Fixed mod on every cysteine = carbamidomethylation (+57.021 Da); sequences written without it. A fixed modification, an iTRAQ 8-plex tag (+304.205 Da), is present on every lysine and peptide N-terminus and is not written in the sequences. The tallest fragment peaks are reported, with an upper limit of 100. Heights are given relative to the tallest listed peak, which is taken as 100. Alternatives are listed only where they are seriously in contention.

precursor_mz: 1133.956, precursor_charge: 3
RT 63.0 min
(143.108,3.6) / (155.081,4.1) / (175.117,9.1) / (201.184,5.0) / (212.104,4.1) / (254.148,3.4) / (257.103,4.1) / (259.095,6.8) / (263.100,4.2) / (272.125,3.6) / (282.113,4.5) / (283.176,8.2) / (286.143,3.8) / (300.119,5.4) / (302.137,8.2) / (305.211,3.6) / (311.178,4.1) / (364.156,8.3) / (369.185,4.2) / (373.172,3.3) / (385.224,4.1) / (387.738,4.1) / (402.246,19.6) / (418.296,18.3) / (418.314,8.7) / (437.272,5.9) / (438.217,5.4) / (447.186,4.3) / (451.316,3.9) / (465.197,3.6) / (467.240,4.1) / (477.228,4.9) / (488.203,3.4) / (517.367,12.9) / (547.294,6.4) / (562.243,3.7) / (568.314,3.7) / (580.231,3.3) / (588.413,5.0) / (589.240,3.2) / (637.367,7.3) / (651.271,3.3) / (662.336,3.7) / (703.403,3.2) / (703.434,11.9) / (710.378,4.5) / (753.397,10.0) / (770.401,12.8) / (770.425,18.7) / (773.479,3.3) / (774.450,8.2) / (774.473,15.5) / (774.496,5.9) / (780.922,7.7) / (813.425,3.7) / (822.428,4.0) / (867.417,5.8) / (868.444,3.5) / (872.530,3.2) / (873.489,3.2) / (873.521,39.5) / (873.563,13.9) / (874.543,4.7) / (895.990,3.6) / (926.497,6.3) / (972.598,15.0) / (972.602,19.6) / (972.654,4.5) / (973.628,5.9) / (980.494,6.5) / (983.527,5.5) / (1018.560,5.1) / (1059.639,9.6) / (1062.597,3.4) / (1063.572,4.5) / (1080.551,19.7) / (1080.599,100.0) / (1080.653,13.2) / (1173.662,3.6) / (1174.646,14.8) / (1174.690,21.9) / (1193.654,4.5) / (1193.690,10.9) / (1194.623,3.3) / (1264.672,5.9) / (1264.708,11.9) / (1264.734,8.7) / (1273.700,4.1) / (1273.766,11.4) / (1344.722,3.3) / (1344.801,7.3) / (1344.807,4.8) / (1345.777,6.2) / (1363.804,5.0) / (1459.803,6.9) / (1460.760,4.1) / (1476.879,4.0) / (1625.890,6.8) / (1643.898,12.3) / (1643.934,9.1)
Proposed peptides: {"IVADAVVSDVADTTFDLVALPGGVPGVDNLR": "secure, 99%"}
PTMs: only the fixed ones
Elemental formula: C144[13C]7H247N38[15N]O49
Theoretical neutral mass: 3398.8240 Da
Matched intensity: 49%
Measured neutral mass: 3398.846 Da
Order taken from the database: V10-D12, T13-D16, L17-V18, G23-V24, P25-D28, N29-L30
Fragment ions: 1080.599 = y11 | 873.521 = b6 | 402.246 = y3 | 972.602 = b7 | 770.425 = y7 | 418.296 = b1 | 774.473 = b5 | 1174.646 = b9 | 517.367 = b2 | 1643.898 = b14-H2O | 1264.708 = y13 | 703.434 = b4 | 753.397 = y7-NH3 | 1059.639 = b8 | 175.117 = y1 | 302.137 = int(VSD) | 1459.803 = b12 | 926.497 = y9 | 1345.777 = y14-H2O | 983.527 = y10 | 588.413 = b3 | 1193.654 = y12 | 1063.572 = y11-NH3 | 155.081 = int(PG) | 212.104 = int(PGG) | 385.224 = y3-NH3 | 1476.879 = y15 | 286.143 = int(VAD) | 465.197 = int(DTTF) | 272.125 = int(GVD) | 254.148 = int(GVP) | 373.172 = int(SDVA)

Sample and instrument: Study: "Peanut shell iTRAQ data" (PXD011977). The sample was obtained from Arachis hypogaea. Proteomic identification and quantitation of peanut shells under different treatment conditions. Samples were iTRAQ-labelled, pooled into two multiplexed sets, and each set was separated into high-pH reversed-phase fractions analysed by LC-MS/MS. Conditions of this sample: run type: fraction series; material: shell; extract: high-pH reversed-phase peptide fraction; itraq channels: mixed treatment conditions. The sample was digested using trypsin. Source instrument: TripleTOF 5600.